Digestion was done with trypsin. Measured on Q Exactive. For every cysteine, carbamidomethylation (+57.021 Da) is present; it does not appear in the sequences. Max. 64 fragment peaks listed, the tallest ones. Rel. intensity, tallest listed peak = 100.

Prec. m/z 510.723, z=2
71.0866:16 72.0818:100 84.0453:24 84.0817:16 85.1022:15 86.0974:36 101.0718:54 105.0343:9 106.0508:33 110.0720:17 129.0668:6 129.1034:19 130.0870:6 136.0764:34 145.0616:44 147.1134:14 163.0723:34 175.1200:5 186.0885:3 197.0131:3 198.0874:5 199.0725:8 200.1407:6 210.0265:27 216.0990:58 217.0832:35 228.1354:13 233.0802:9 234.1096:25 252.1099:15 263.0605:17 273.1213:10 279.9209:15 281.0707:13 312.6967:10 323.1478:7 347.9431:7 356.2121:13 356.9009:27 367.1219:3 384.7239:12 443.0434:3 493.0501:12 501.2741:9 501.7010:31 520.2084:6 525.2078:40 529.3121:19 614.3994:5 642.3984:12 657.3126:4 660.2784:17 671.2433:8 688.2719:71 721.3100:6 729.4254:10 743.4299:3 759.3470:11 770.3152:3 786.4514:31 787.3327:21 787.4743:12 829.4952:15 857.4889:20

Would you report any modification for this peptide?
No, nothing to report.

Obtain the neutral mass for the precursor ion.
Evaluating 2 × (m/z − 1.00728) gives 1019.431 Da.

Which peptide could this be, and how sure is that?
* HNASDYVQS	99%

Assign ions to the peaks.
  72.0818 imm V
  688.2719 b6
  216.0990 y2-H2O
  101.0718 imm Q
  525.2078 b5
  217.0832 y2-NH3
  136.0764 imm Y
  106.0508 y1
  234.1096 y2
  84.0453 imm Q-NH3
  660.2784 a6
  110.0720 imm H
  252.1099 b2
  273.1213 NAS internal
  671.2433 b6-NH3
  323.1478 b3
  770.3152 b7-NH3
Probably mixed in: RAVTTLSGAGS (2+), giving y2 163.0723, b5 529.3121, b6 642.3984, b7 729.4254, b8 786.4514, b9 857.4889